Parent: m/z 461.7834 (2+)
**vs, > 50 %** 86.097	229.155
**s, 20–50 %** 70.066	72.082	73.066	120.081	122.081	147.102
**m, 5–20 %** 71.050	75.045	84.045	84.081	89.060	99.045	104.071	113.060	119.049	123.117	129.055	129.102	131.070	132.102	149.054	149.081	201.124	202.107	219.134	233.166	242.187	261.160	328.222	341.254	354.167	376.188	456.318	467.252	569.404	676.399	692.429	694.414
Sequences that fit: {"[Gln->pyro-Glu]-QEILKVPL": "almost certain"}
PTMs: cyclisation to pyroglutamate on the N-terminus
Elemental formula: C44H75N9O12
Calculated mass: 921.5535 Da
Precursor error: -1.4 ppm
Matched intensity: 50%
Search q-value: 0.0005
Protein: DEP domain-containing protein 1B (DEPDC1B, Q8WUY9)
Marked peaks: 86.097 (Imm-L/I); 229.155 (y2); 70.066 (Imm-P); 72.082 (Imm-V); 694.414 (b6); 132.102 (y1); 456.318 (y4); 242.187 (LK internal); 354.167 (b3); 84.081 (Imm-K-NH3); 84.045 (a1); 467.252 (b4); 569.404 (y5); 328.222 (y3); 676.399 (b6-H2O); 341.254 (LKV internal)

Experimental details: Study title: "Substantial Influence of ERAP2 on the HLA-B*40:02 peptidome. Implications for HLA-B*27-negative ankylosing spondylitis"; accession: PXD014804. Biological source: Homo sapiens. Sample details: strain: HMy2.C1R transfected with HLA-B*40:02; material: B lymphoblastoid cells; extract: HLA class I-bound peptides (W6/32 immunoaffinity, acid elution). Protease treatment was omitted before the peptides were measured. Acquisition details: instrument Q Exactive, fragmentation HCD.